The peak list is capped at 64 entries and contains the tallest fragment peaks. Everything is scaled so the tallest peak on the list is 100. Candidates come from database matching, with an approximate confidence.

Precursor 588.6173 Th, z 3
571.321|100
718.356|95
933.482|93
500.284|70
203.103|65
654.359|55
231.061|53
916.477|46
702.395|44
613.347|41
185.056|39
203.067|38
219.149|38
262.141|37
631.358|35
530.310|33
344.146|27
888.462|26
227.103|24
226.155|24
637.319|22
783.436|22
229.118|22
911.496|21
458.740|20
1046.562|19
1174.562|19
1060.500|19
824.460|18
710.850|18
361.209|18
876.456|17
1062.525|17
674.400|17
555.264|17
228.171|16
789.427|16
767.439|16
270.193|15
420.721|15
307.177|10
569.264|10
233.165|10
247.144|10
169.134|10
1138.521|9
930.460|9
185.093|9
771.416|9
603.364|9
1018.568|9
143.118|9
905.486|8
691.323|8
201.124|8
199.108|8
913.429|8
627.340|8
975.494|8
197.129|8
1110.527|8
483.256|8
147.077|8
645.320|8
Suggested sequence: DDLFVEEPKTNDVKD
How sure: 99%
Close rivals: -
Modified residues: none; Mass error: +2.2 ppm; Intensity explained: 20%; Bond coverage: 8 of 14; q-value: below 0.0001; Organism: Mus musculus; Measured neutral mass: 1762.830 Da; Stretches of unproven order: V5-E7, P8-K9, N11-D12, K14-D15
Marked peaks:
203.067: a2
231.061: b2
262.141: y2
344.146: b3
361.209: y3
458.740: y8++
637.319: y11++
691.323: y6
710.850: y12++
916.477: y8
1174.562: b10

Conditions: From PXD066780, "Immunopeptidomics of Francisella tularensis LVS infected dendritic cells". No protease was used to prepare these peptides. The measurements were made on Q Exactive.